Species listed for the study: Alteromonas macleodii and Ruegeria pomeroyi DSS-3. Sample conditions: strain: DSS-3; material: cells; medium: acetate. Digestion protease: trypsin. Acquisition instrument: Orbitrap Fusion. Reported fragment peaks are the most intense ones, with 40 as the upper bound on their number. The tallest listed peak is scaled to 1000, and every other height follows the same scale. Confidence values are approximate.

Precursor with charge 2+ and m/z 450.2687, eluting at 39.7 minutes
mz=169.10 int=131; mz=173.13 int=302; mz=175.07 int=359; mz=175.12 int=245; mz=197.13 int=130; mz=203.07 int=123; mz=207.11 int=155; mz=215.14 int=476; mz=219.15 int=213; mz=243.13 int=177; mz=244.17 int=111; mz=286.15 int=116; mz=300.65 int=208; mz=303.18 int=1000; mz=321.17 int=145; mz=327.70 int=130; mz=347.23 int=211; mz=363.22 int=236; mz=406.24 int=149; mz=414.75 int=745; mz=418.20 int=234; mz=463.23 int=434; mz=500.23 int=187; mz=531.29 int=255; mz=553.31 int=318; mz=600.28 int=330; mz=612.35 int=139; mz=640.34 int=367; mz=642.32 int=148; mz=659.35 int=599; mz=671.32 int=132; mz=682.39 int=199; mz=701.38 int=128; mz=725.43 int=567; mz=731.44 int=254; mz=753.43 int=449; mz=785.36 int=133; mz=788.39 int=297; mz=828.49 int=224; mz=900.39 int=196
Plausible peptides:
#1 APIRDSLK (prob. 0.99)
Chemical formula: C39H70N12O12
Intensity explained: 34%
Backbone bonds with an ion: 5 of 7
Protein match: Elongation factor G (fusA, Q5LMR4)
Location: 209-216
Measured neutral mass: 898.523 Da
Stretches of unproven order: I3-D5
Ion assignments: {"169.10": "b2", "347.23": "y3", "406.24": "y7-17^2", "414.75": "y7^2", "553.31": "b5", "612.35": "a6", "640.34": "b6", "682.39": "internal-PIRDSL", "725.43": "a7", "731.44": "y6", "753.43": "b7", "828.49": "y7"}
Probably mixed in: DSFVDNAHSNSR [z=3] - y1 175.12, b2 203.07, y4 463.23, y5 600.28, y6 671.32, y7 785.36, y8 900.39